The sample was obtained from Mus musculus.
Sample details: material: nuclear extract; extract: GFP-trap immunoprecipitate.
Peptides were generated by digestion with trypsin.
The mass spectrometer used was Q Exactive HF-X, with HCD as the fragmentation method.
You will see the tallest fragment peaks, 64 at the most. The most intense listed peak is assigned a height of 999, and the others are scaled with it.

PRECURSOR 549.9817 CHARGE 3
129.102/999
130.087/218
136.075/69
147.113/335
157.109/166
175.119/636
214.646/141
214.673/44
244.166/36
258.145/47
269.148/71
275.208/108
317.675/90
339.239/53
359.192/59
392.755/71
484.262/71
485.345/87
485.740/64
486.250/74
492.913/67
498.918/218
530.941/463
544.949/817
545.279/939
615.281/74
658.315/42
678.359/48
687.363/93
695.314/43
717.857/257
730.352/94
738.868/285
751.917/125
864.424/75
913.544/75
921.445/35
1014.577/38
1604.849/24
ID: HRTAAPTEGKNPLKK
Confidence: confident, 99%
Modified residues: none | Chemical formula: C71H122N24O21 | Bonds covered: 8 of 14 | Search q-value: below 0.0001 | Neutral mass: 1646.923 Da | Residues the ladder does not order: H1-A5, K10-N11, P12-L13
Labelled peaks:
ion	m/z
y1 +K	147.113
y2 +K	275.208
y4 +PL	485.345
y7 2+ +GKN	392.755
y8 +E	913.544
b5 2+	269.148
b6 2+ +P	317.675
b8 +TE	864.424
b9 +G	921.445
b13 2+	687.363
y1-H2O	129.102
y1-NH3	130.087
b7-H2O 2+	359.192
b13-H2O 2+	678.359